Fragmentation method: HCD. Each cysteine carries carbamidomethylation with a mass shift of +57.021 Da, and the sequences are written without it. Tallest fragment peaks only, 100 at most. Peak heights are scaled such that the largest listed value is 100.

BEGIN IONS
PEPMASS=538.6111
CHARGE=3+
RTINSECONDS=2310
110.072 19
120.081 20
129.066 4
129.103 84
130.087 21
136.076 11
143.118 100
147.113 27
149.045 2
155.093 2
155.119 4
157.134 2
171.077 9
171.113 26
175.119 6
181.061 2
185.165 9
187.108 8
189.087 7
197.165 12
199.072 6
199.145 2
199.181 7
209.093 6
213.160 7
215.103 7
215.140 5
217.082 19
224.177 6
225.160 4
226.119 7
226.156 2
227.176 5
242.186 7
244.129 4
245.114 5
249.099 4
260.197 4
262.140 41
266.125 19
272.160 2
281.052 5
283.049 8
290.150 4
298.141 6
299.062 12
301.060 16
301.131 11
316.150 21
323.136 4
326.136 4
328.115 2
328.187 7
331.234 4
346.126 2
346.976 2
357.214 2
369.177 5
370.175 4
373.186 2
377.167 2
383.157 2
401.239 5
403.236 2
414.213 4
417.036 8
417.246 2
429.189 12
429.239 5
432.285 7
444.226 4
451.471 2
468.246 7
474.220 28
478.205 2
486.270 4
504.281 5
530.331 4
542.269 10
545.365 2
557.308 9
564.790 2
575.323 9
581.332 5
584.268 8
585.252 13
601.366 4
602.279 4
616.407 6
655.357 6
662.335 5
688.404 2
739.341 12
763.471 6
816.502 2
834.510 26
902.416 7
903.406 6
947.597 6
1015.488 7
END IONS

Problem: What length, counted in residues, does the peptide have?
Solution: The peptide is 14 residues long.

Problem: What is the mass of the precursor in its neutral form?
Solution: 1612.811 Da, where the mass equals 3 times (m/z − 1.00728).

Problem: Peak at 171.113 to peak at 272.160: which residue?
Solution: Here the gap is 101.047, a match for threonine (T) with its residue mass of 101.048.

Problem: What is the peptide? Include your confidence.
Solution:
1) GLTDVILYHQPDDK (almost certain)

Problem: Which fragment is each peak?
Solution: 110.072 [H immonium] | 129.103 [y1-H2O] | 130.087 [y1-NH3] | 136.076 [Y immonium] | 143.118 [a2] | 147.113 [y1] | 171.113 [b2] | 189.087 [y3++] | 244.129 [y2-H2O] | 245.114 [y2-NH3] | 262.140 [y2] | 272.160 [b3] | 298.141 [int(TDV-H2O)] | 316.150 [int(TDV)] | 328.115 [int(PDD)] | 328.187 [int(DVI)] | 369.177 [b4-H2O] | 370.175 [y6++] | 377.167 [y3] | 414.213 [int(LYH)] | 429.189 [int(YHQ)] | 468.246 [b5-H2O] | 474.220 [y4] | 478.205 [int(HQPD)] | 542.269 [int(LYHQ)] | 564.790 [y9++] | 581.332 [b6-H2O] | 584.268 [y5-H2O] | 585.252 [y5-NH3] | 602.279 [y5] | 739.341 [y6] | 1015.488 [y8]

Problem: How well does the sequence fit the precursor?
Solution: The theoretical value, m/z 538.6105, yields a relative error of +1.1 ppm.

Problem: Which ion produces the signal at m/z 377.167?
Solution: You are looking at y3 at m/z 377.167, which corresponds to the last 3 residues (DDK), charge 1+.